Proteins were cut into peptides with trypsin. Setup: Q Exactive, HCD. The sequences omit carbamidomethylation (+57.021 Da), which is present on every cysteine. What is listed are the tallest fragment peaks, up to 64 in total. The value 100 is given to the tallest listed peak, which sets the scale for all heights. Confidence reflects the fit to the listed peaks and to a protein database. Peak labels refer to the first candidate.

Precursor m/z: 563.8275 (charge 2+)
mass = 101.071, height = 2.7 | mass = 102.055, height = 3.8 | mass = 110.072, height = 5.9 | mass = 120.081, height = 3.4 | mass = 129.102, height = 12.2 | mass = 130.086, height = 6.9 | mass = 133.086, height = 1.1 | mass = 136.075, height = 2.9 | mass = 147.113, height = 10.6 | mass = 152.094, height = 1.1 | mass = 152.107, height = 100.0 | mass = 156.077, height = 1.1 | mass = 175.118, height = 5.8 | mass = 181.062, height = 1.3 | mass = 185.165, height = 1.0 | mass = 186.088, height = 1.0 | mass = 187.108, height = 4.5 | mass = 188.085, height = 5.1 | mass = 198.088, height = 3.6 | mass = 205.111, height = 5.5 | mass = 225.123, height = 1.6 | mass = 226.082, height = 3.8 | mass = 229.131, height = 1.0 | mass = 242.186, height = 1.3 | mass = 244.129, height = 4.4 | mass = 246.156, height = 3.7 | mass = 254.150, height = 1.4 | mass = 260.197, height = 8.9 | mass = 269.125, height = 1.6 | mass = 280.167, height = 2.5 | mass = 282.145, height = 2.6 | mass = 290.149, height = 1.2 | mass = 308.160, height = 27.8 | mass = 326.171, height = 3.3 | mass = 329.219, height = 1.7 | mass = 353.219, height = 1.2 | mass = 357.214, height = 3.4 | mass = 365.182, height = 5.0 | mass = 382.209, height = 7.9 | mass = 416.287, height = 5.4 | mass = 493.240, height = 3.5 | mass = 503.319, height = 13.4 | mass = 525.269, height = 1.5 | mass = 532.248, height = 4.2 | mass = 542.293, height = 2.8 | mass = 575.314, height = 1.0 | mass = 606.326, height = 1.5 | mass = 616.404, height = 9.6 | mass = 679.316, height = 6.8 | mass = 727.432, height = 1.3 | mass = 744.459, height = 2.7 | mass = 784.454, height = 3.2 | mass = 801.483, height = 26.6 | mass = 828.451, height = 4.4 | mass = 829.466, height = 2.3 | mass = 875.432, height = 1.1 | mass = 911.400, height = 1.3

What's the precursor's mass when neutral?
1125.640 Da, which is the difference m/z − 1.00728 multiplied by 2.

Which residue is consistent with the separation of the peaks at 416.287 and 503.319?
Gap of 87.032 observed, consistent with residue mass 87.032 for serine (S).

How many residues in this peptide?
Residue count: 10.

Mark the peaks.
101.071,immonium Q
102.055,a1
129.102,y1-H2O
130.086,y1-NH3
147.113,y1
242.186,y2-H2O
244.129,internal-SGV
260.197,y2
308.160,b2-H2O
326.171,b2
357.214,internal-LSGV
365.182,b3-H2O
382.209,internal-K(cr)GQ
416.287,y4
493.240,b4-H2O
503.319,y5
606.326,b5-H2O
616.404,y6
727.432,y7-NH3
744.459,y7
784.454,y8-NH3
801.483,y8

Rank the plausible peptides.
EK(cr)GQLSGVIK (prob. 99%)

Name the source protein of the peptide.
Periplasmic chaperone PpiD (ppiD, P0ADY1), residues 334 to 343.